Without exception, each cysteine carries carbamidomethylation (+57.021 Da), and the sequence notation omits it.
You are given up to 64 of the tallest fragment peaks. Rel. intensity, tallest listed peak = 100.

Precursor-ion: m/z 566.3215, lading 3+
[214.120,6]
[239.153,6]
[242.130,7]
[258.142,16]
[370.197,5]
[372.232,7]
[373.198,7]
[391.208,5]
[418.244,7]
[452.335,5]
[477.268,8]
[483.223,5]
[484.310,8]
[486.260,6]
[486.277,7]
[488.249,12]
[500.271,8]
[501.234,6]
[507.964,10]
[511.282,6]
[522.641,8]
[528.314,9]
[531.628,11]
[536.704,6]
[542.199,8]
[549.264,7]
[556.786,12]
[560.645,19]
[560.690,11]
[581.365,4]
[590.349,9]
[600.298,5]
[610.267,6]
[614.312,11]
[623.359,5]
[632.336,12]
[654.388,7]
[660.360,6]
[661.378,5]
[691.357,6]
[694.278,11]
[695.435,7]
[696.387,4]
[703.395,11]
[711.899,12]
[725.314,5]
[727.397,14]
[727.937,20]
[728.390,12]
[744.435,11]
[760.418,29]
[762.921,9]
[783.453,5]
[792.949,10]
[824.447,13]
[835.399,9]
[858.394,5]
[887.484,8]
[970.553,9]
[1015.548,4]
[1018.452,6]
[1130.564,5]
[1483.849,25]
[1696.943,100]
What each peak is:
y6: 760.42
y8: 970.55
b4: 501.23
b5: 614.31
b6: 727.40
b7: 824.45
b11(2+): 654.39
b12(2+): 711.90
y2-NH3: 258.14
y4-NH3: 486.26
y8-NH3(2+): 477.27
y10-NH3(2+): 590.35
y13-NH3(2+): 783.45
b4-H2O: 483.22
prec-NH3(3+): 560.65
prec: 1696.94
int KEIL: 484.31
int EKEI: 500.27
int PIKEL: 581.37
int PIKELD: 696.39
Rank 1: NEKEILPIKELDQK
ID confidence: 99%
Could also be: none
Modifications: none
Calculated monoisotopic mass: 1695.9407 Da
Precursor error: +1.2 ppm
Backbone bonds with an ion: 7 of 13
Precursor neutral mass: 1695.943 Da
Order not fixed by the main ion series: N1-E4, K9-L11, Q13-K14

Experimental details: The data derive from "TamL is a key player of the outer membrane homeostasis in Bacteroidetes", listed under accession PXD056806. The sample material stems from Flavobacterium johnsoniae. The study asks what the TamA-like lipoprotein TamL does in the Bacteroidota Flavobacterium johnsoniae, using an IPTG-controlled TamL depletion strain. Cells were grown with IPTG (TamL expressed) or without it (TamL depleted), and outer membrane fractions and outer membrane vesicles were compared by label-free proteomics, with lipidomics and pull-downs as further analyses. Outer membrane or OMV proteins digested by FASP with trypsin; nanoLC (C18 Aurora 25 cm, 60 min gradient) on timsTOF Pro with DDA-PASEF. Sample details: medium: CYE medium. The enzyme used for digestion was trypsin. The data come from timsTOF Pro.